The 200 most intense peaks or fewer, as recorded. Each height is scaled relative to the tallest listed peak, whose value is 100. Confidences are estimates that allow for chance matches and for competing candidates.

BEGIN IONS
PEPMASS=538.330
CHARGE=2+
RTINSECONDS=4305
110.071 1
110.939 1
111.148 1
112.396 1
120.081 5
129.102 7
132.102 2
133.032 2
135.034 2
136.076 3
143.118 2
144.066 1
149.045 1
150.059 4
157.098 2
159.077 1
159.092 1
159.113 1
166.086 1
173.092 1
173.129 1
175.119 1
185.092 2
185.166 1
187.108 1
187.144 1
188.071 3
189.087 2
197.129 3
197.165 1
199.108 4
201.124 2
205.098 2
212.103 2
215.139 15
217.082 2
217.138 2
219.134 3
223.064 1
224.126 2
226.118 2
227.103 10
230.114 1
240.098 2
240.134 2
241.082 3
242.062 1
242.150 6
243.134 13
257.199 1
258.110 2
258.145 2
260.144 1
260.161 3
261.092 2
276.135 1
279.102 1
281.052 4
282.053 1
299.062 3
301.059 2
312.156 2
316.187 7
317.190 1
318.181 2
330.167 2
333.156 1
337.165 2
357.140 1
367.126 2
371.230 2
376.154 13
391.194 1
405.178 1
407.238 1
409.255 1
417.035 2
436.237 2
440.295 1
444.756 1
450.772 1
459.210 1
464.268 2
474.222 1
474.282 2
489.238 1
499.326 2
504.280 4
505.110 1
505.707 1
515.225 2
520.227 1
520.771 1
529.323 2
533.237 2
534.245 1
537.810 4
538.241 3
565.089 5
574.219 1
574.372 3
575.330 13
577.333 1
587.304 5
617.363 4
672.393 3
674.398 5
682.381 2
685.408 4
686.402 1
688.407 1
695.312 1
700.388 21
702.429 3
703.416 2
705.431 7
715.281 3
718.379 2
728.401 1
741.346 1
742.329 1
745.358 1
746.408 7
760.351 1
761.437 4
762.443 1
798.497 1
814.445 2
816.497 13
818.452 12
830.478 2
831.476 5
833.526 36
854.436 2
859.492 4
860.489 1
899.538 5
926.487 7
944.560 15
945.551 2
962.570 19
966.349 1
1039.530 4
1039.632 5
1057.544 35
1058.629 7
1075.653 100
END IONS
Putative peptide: LEKKFGIQL
Reliability: high
Modifications: none
Chemical formula: C51H86N12O13
Monoisotopic mass: 1074.6437 Da
Share of listed intensity explained: 41%
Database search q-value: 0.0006
Taxon: Homo sapiens
Peak labels: 132.102 [y1] | 260.161 [y2] | 577.333 [y5] | 705.431 [y6] | 833.526 [y7] | 962.570 [y8] | 243.134 [b2] | 371.230 [b3] | 499.326 [b4] | 703.416 [b6] | 816.497 [b7] | 944.560 [b8] | 242.150 [y2-H2O] | 688.407 [y6-NH3] | 685.408 [b6-H2O] | 464.268 [b8-NH3++] | 215.139 [a2] | 529.323 [precursor-H2O++] | 1075.653 [precursor] | 318.181 [internal-FGI] | 120.081 [F immonium]

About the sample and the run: The material is from Homo sapiens. Conditions of this sample: material: primary tumor tissue (colon); clinical group: colorectal adenocarcinoma; extract: HLA class I peptides (W6/32 immunoprecipitation). Sample preparation did not include digestion with a protease. Instrument of acquisition: Orbitrap Ascend.